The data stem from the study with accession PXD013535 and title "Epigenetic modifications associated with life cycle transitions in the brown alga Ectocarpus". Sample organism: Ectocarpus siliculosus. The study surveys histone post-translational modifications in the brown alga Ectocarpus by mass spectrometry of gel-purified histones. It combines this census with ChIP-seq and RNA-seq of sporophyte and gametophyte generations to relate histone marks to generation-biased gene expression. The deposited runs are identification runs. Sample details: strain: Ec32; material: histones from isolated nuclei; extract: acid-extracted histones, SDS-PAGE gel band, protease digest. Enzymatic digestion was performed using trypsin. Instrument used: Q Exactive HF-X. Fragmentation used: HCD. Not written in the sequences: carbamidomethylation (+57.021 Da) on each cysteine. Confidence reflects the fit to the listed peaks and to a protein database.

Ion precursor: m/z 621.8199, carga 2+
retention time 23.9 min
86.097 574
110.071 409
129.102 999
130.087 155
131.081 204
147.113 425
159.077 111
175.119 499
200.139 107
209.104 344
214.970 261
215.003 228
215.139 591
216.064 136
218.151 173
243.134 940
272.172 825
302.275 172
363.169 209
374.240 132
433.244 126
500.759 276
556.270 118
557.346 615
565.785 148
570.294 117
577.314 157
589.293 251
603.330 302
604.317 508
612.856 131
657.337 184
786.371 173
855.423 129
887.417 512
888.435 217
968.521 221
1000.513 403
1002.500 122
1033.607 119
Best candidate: LEITESHQSAK [secure]
Formula: C52H87N15O20 | Calculated monoisotopic mass: 1241.6252 Da | Precursor error: +0.1 ppm | Cleavages seen: 8 of 10 | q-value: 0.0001 | Protein match: 4-hydroxy-tetrahydrodipicolinate reductase (DHDPR, D8LDG1) | Measured neutral mass: 1241.625 Da | Residues whose order the peaks leave open: L1-E2, Q8-S9
Fragment annotation: {"y1-18": 129.102, "b2": 243.134, "a2": 215.139, "immonium L/I": 86.097, "y8": 887.417, "y1": 147.113, "immonium H": 110.071, "y9": 1000.513, "y9^2": 500.759, "internal SA-28": 131.081, "y6": 657.337, "y2": 218.151, "y7": 786.371, "y1-17": 130.087, "y4": 433.244, "y10-18^2": 556.270, "y5": 570.294, "internal SA": 159.077, "y2-18": 200.139}